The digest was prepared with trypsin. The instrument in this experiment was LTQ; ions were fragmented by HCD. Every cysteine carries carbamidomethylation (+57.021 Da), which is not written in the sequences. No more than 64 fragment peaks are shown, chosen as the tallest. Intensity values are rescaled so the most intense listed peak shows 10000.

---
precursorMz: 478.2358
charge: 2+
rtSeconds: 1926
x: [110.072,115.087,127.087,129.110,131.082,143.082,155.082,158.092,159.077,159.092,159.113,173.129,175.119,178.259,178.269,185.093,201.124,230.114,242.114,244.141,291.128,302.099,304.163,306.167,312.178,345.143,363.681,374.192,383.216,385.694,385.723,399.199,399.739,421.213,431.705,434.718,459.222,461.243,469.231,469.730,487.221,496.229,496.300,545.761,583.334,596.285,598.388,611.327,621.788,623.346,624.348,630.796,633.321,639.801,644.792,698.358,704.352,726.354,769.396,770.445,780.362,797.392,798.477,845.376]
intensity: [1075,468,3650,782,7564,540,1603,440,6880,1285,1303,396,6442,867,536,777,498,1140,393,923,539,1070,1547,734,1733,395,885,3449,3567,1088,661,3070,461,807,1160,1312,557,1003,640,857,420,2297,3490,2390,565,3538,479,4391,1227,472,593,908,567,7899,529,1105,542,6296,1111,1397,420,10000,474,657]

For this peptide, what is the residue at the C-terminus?
Arginine, R.

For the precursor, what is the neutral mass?
Computed: 954.457 Da. Method: (m/z − 1.00728) × 2.

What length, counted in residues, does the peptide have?
Residue count: 9.

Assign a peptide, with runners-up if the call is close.
SAADDLAHR
How sure: 0.99
Not ruled out: none found

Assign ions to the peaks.
* 110.072 = Imm-H
* 115.087 = AA-CO internal
* 131.082 = a2
* 143.082 = AA internal
* 158.092 = y1-NH3
* 159.077 = b2
* 175.119 = y1
* 230.114 = b3
* 302.099 = ADD internal
* 306.167 = y5²⁺
* 312.178 = y2
* 345.143 = b4
* 363.681 = y6²⁺
* 383.216 = y3
* 399.199 = y7²⁺
* 434.718 = y8²⁺
* 469.231 = parent-H2O²⁺
* 496.300 = y4
* 611.327 = y5
* 726.354 = y6
* 780.362 = y7-NH3
* 797.392 = y7

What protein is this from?
Methyl-accepting chemotaxis protein (mcpU, Q2KBR3), residues 362 to 370.

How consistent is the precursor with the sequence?
From the calculated m/z, 478.2332, an error of +5.4 ppm follows.

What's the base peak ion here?
Identity of m/z 797.392: y7 - the last 7 residues (ADDLAHR), charge 1+.

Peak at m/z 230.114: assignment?
Ion: b3. m/z: 230.114. Corresponds to the first 3 residues (SAA), charge 1+.